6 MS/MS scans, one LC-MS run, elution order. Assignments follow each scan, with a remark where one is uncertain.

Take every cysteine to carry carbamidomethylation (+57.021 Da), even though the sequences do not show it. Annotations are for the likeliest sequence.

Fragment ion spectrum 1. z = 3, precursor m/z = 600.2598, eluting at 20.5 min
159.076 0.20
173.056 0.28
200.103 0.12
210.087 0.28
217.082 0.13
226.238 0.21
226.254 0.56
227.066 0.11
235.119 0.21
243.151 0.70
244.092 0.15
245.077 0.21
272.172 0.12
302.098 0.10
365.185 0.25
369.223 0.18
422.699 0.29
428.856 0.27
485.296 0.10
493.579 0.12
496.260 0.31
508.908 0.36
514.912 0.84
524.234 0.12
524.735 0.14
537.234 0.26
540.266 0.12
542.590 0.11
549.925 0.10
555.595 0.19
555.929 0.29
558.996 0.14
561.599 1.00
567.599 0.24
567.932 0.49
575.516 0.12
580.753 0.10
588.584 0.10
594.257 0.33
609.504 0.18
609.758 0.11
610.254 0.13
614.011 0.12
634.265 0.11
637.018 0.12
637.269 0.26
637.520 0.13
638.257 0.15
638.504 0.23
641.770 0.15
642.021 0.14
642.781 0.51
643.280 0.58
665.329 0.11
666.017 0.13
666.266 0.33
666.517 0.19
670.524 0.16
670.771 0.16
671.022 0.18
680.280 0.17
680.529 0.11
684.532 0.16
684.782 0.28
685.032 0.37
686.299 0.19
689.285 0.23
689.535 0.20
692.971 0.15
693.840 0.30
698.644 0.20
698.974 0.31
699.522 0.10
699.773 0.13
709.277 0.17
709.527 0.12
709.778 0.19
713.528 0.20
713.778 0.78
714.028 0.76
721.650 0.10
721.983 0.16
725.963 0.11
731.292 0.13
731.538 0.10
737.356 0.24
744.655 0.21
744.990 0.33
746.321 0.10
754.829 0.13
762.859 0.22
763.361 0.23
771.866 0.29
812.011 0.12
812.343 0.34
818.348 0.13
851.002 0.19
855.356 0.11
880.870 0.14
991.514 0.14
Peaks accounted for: [(272.172, "y2 +PR"), (369.223, "y3 +P"), (991.514, "y8"), (496.260, "y8++"), (665.329, "y11++ +SNH"), (693.840, "y12++ +G"), (737.356, "y13++ +S"), (159.076, "b2 +GT"), (771.866, "y14-H3PO4++"), (812.343, "y14-NH3++"), (610.254, "b12-H3PO4++"), (567.599, "p-H3PO4+++"), (594.257, "p-H2O+++")]
Peptide call: GTS[Phospho]SGSNHPHQM[Oxidation]LPPR, medium; else GTSS[Phospho]GSNHPHQM[Oxidation]LPPR, very low
Too few site-determining ions to place the modification firmly.
Precursor neutral mass: 1797.758 Da

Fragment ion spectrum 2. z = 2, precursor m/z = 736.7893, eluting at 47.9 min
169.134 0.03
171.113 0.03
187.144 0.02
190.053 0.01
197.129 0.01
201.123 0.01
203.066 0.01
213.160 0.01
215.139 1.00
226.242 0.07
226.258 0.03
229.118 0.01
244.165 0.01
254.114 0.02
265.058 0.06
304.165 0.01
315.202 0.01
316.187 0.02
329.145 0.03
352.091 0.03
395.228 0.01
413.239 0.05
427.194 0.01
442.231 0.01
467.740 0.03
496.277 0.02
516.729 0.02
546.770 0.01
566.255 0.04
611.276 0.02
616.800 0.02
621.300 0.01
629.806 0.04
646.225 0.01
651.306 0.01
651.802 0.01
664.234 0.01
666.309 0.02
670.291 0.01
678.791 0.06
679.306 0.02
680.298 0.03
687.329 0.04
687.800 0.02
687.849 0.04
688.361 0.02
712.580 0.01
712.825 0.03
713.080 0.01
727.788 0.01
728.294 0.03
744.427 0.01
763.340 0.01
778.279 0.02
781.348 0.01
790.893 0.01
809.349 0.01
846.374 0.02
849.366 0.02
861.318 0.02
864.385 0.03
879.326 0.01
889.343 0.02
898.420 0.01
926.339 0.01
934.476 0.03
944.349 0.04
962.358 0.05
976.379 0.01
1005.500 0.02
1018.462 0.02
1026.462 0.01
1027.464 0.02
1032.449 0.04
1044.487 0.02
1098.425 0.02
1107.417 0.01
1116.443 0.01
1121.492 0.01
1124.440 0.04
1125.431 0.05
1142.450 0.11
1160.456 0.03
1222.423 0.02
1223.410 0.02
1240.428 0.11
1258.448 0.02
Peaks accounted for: [(215.139, "y2 +PV"), (316.187, "y3 +T"), (413.239, "y4 +P"), (809.349, "y7 +NTT[Phospho]"), (1121.492, "y11"), (265.058, "b2 +S[Phospho]P"), (352.091, "b3 +S"), (664.234, "b7"), (778.279, "b8 +N"), (879.326, "b9 +T"), (1258.448, "b12 +T[Phospho]PT"), (197.129, "y2-H2O"), (395.228, "y4-H2O"), (496.277, "y5-H3PO4"), (254.114, "b3-H3PO4"), (566.255, "b7-H3PO4"), (646.225, "b7-H2O"), (680.298, "b8-H3PO4"), (781.348, "b9-H3PO4"), (861.318, "b9-H2O"), (962.358, "b10-H3PO4"), (1160.456, "b12-H3PO4"), (1240.428, "b12-H2O"), (687.800, "p-H3PO4++"), (727.788, "p-H2O++"), (329.145, "internal-SPSG"), (427.194, "internal-PSGAN")]
Peptide call: S[Phospho]PSPSGANTT[Phospho]PTPV, fairly high; else SPS[Phospho]PSGANTT[Phospho]PTPV, very low
Too few site-determining ions to place the modification firmly.
Molecular formula: C55H91N15O28P2
Theoretical neutral mass: 1471.5633 Da
Explained intensity: 54%
Bond coverage: 8 of 13
Precursor neutral mass: 1471.564 Da

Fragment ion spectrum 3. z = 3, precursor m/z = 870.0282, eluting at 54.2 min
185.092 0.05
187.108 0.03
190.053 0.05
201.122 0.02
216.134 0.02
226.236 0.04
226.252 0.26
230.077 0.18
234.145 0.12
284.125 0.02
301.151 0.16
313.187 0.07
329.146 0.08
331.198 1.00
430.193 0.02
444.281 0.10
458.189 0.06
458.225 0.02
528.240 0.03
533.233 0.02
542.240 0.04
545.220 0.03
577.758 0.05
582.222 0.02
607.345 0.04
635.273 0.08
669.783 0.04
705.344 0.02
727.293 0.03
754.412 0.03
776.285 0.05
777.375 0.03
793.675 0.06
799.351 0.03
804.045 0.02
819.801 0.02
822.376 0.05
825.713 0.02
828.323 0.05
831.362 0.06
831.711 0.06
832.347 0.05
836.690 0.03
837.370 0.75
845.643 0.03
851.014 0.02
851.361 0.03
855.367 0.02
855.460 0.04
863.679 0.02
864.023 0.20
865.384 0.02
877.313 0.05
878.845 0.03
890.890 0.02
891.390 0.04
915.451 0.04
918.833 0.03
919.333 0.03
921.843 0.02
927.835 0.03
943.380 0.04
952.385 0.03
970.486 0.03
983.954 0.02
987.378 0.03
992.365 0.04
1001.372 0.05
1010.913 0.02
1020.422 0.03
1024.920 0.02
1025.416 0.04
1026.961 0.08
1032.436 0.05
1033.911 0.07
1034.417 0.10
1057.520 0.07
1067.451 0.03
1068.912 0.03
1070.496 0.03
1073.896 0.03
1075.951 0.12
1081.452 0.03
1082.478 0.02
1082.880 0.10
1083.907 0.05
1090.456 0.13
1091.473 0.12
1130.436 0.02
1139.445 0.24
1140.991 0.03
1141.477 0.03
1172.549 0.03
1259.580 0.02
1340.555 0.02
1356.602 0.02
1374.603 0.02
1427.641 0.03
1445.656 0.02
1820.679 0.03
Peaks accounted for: [(234.145, "y2 +SK"), (331.198, "y3 +P"), (444.281, "y4 +I"), (607.345, "y5 +Y"), (754.412, "y6 +F"), (855.460, "y7 +T"), (970.486, "y8 +D"), (1057.520, "y9 +S"), (1172.549, "y10 +D"), (1259.580, "y11 +S"), (1374.603, "y12 +D"), (1445.656, "y13 +A"), (1032.436, "y18++"), (1075.951, "y19++ +S"), (793.675, "y21+++ +VE"), (230.077, "b3 +GGD"), (329.146, "b4 +V"), (458.189, "b5 +E"), (545.220, "b6 +S"), (582.222, "b11++"), (776.285, "b15++"), (819.801, "b16++ +S"), (877.313, "b17++ +D"), (927.835, "b18++ +T"), (1001.372, "b19++ +F"), (1139.445, "b21++ +YI"), (216.134, "y2-H2O"), (313.187, "y3-H2O"), (1356.602, "y12-H2O"), (1427.641, "y13-H2O"), (890.890, "y16-H3PO4++"), (1026.961, "y19-H3PO4++"), (1091.473, "y20-H3PO4++"), (799.351, "b9-H3PO4"), (533.233, "b11-H3PO4++"), (669.783, "b14-H3PO4++"), (727.293, "b15-H3PO4++"), (828.323, "b17-H3PO4++"), (878.845, "b18-H3PO4++"), (918.833, "b18-H2O++"), (952.385, "b19-H3PO4++"), (992.365, "b19-H2O++"), (1033.911, "b20-H3PO4++"), (1073.896, "b20-H2O++"), (1090.456, "b21-H3PO4++"), (1130.436, "b21-H2O++"), (301.151, "a4"), (430.193, "a5"), (837.370, "p-H3PO4+++"), (864.023, "p-H2O+++"), (185.092, "internal-PS"), (891.390, "y16-H3PO4++ isotope"), (919.333, "b18-H2O++ isotope"), (1034.417, "b20-H3PO4++ isotope")]
Peptide call: GGDVESGKS[Phospho]EHADSDSDTFYIPSK, medium; else GGDVESGKSEHADS[Phospho]DSDTFYIPSK, very low
Too few site-determining ions to place the modification firmly.
Precursor neutral mass: 2607.063 Da

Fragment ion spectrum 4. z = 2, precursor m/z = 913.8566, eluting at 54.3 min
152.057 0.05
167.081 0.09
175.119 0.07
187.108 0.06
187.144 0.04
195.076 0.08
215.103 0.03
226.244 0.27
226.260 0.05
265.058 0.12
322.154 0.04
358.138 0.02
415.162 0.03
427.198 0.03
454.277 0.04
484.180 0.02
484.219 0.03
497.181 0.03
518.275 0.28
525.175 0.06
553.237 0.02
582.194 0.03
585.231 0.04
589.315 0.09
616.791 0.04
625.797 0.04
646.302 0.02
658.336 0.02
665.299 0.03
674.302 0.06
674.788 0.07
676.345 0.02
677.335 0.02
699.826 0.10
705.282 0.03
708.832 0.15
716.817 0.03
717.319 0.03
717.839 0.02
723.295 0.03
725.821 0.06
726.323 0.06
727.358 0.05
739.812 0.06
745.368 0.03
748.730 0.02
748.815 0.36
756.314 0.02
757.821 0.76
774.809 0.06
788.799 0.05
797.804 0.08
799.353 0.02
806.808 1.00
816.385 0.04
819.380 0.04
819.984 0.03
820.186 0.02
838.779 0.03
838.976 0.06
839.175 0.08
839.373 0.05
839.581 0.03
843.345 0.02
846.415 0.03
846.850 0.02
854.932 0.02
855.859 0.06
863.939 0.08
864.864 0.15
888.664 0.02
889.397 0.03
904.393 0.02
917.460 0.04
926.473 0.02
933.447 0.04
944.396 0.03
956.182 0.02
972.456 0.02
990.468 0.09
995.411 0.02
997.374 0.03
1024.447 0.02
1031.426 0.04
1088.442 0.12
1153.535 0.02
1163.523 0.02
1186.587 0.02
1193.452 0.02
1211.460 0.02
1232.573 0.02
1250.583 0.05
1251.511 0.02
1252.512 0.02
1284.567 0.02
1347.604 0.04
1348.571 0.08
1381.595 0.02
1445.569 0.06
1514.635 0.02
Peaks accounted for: [(175.119, "y1 +R"), (322.154, "y2 +M[Oxidation]"), (518.275, "y4 +PV"), (589.315, "y5 +A"), (756.314, "y6 +S[Phospho]"), (843.345, "y7 +S"), (944.396, "y8 +T"), (1031.426, "y9 +S"), (1088.442, "y10 +G"), (1251.511, "y11 +Y"), (1348.571, "y12 +P"), (674.788, "y12++"), (806.808, "y14++ +PS[Phospho]"), (215.103, "b2 +DV"), (454.277, "y4-CH4SO"), (658.336, "y6-H3PO4"), (745.368, "y7-H3PO4"), (846.415, "y8-H3PO4"), (933.447, "y9-H3PO4"), (990.468, "y10-H3PO4"), (1024.447, "y10-CH4SO"), (1153.535, "y11-H3PO4"), (1250.583, "y12-H3PO4"), (1284.567, "y12-CH4SO"), (625.797, "y12-H3PO4++"), (1514.635, "y14-H3PO4"), (757.821, "y14-H3PO4++"), (774.809, "y14-CH4SO++"), (797.804, "y14-H2O++"), (1211.460, "b12-H3PO4"), (187.108, "a2"), (864.864, "p-H3PO4++"), (265.058, "internal-PS[Phospho]"), (525.175, "internal-PS[Phospho]PY"), (582.194, "internal-PS[Phospho]PYG"), (1252.512, "y11 isotope")]
Peptide call: DVPS[Phospho]PYGSTSS[Phospho]APVM[Oxidation]R, medium; else DVPS[Phospho]PYGSTS[Phospho]SAPVM[Oxidation]R, very low
Too few site-determining ions to place the modification firmly.
Precursor neutral mass: 1825.699 Da

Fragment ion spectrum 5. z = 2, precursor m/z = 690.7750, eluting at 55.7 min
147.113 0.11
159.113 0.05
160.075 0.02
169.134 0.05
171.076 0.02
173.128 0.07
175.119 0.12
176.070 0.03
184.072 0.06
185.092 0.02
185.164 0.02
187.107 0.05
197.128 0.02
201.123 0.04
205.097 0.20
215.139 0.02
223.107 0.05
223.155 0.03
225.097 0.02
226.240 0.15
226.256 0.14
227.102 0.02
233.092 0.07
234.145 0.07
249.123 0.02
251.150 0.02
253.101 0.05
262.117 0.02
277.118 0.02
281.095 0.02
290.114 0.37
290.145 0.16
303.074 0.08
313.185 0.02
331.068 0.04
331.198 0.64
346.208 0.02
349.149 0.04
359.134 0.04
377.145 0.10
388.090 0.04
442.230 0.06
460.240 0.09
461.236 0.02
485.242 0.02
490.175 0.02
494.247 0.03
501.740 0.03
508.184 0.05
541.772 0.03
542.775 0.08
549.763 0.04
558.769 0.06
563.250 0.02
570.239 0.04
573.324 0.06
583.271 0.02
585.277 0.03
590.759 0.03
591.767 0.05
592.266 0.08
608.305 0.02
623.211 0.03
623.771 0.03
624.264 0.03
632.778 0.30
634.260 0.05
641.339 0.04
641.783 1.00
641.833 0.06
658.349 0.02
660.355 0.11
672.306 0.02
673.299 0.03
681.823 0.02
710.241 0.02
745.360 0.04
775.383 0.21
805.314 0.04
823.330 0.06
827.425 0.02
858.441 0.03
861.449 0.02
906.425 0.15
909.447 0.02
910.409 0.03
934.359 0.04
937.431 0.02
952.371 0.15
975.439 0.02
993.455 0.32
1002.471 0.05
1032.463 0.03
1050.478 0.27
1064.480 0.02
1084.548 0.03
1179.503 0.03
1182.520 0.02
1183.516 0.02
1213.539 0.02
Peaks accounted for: [(147.113, "y1 +K"), (234.145, "y2 +S"), (331.198, "y3 +P"), (460.240, "y4 +E"), (573.324, "y5 +L"), (660.355, "y6 +S"), (775.383, "y7 +D"), (906.425, "y8 +M"), (993.455, "y9 +S"), (1050.478, "y10 +G"), (1213.539, "y11 +Y"), (331.068, "b2 +S[Phospho]Y"), (388.090, "b3 +G"), (313.185, "y3-H2O"), (442.230, "y4-H2O"), (975.439, "y9-H2O"), (1032.463, "y10-H2O"), (233.092, "b2-H3PO4"), (290.114, "b3-H3PO4"), (377.145, "b4-H3PO4"), (508.184, "b5-H3PO4"), (623.211, "b6-H3PO4"), (710.241, "b7-H3PO4"), (823.330, "b8-H3PO4"), (952.371, "b9-H3PO4"), (303.074, "a2"), (641.783, "p-H3PO4++"), (173.128, "internal-SL-CO"), (185.092, "internal-PS"), (201.123, "internal-SL"), (227.102, "internal-EP")]
Peptide call: S[Phospho]YGSMDSLEPSK, high
Molecular formula: C54H86N13O25PS
Theoretical neutral mass: 1379.5316 Da
Explained intensity: 58%
Bond coverage: 11 of 11
Precursor neutral mass: 1379.535 Da

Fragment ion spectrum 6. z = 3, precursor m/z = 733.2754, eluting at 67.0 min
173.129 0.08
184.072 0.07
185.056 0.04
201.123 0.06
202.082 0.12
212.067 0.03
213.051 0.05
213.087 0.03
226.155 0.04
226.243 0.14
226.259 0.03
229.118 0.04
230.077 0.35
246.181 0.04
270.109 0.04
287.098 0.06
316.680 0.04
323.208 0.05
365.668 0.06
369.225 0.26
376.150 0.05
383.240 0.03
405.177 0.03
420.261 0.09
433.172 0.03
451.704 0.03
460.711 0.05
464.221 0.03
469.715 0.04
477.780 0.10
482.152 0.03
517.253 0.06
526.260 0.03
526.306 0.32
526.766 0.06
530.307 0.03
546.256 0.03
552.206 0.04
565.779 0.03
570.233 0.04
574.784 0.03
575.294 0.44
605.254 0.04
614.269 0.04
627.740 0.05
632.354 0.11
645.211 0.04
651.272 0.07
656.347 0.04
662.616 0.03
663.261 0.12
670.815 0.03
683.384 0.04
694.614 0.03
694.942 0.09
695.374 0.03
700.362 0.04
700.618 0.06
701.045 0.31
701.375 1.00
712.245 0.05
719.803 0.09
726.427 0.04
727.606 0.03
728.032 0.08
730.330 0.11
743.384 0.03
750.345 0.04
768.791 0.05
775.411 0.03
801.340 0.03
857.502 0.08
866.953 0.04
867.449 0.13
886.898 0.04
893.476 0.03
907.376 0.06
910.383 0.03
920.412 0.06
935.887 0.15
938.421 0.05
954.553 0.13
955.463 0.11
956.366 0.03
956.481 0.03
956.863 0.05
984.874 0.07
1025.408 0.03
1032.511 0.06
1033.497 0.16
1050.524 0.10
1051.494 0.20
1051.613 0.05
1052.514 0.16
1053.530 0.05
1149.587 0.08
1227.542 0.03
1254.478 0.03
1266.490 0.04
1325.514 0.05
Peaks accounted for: [(246.181, "y2 +VK"), (383.240, "y3 +H"), (530.307, "y4 +F"), (712.245, "y12++"), (768.791, "y13++ +I"), (956.366, "y16++ +PDY"), (984.874, "y17++ +G"), (230.077, "b2 +ND"), (287.098, "b3 +G"), (656.347, "y6-H3PO4"), (743.384, "y7-H3PO4"), (910.383, "y8-H3PO4"), (1025.408, "y9-H3PO4"), (570.233, "y10-H3PO4++"), (1254.478, "y11-H3PO4"), (627.740, "y11-H3PO4++"), (1325.514, "y12-H3PO4"), (663.261, "y12-H3PO4++"), (719.803, "y13-H3PO4++"), (801.340, "y14-H3PO4++"), (907.376, "y16-H3PO4++"), (935.887, "y17-H3PO4++"), (212.067, "b2-H2O"), (213.051, "b2-NH3"), (482.152, "b5-NH3"), (645.211, "b6-NH3"), (202.082, "a2"), (700.618, "p-H3PO4+++"), (727.606, "p-NH3+++"), (270.109, "internal-DGP"), (376.150, "internal-PDY"), (433.172, "internal-GPDY"), (956.863, "y16++ isotope")]
Peptide call: NDGPDYIADNDS[Phospho]SGS[Phospho]FHVK, medium; else NDGPDYIADNDS[Phospho]S[Phospho]GSFHVK, very low; else NDGPDYIADNDSS[Phospho]GS[Phospho]FHVK, very low
Too few site-determining ions to place the modification firmly.
Precursor neutral mass: 2196.804 Da

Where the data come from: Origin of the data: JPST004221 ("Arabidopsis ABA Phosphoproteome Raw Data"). Species of origin: Arabidopsis thaliana. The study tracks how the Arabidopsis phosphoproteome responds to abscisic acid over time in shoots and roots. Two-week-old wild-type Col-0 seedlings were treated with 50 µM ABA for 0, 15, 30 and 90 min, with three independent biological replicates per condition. Enzyme used for proteolysis: trypsin. Fragmentation was carried out by HCD, with Q Exactive as the instrument.